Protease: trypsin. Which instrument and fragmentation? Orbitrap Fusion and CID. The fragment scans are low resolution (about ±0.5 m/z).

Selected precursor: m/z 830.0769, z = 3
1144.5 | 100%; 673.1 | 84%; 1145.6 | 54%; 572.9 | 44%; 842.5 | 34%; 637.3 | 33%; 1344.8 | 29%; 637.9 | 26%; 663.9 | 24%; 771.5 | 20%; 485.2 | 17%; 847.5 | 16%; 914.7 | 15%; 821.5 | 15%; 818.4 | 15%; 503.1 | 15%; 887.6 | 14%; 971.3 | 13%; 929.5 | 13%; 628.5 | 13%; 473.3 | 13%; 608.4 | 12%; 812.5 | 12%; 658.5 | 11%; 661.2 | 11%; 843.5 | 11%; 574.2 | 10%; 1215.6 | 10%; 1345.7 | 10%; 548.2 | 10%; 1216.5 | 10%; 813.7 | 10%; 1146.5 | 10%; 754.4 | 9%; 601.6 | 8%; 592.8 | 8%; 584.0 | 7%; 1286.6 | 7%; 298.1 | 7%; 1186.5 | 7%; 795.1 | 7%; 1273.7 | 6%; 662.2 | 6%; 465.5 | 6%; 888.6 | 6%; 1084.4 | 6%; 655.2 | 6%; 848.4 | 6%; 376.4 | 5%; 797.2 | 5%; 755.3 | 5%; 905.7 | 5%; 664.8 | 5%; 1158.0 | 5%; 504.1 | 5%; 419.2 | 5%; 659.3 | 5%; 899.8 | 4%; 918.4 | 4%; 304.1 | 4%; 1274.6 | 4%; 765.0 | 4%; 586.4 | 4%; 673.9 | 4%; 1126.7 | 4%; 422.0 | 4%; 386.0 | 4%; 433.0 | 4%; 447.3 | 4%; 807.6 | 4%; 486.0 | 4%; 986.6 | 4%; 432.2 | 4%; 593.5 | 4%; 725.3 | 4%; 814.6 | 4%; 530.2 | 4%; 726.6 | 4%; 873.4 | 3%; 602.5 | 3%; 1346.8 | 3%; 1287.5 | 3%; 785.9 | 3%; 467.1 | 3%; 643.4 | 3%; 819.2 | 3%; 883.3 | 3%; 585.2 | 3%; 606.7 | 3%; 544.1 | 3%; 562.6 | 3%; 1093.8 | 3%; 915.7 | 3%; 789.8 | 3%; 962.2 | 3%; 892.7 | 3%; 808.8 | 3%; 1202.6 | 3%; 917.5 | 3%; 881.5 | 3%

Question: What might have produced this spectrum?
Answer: (tmt)-TAGAQLASGTDAAPEAWLEDER [very high]

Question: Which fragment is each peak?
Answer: y2+ 304.1, y3+ 419.2, y4+ 548.2, y9++ 572.9, y10++ 608.4, b12-H2O++ 628.5, b12++ 637.3, b5+ 658.5, y5+ 661.2, y5+ isotope 662.2, b13-H2O++ 663.9, b13++ 673.1, b6+ 771.5, b15++ 785.9, b16-H2O++ 812.5, b16++ 821.5, b7+ 842.5, b7+ isotope 843.5, y6+ 847.5, y6+ isotope 848.4, b17++ 914.7, y7+ 918.4, b8+ 929.5, b9+ 986.6, y9+ 1144.5, y9+ isotope 1145.6, b11+ 1202.6, y10+ 1215.6, y10+ isotope 1216.5, b12+ 1273.7, b12+ isotope 1274.6, y11+ 1286.6, y11+ isotope 1287.5, b13+ 1344.8, b13+ isotope 1345.7

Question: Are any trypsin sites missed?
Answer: There are none.

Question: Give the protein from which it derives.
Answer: Uncharacterized protein C1orf226 (C1orf226, A1L170), residues 85 to 106.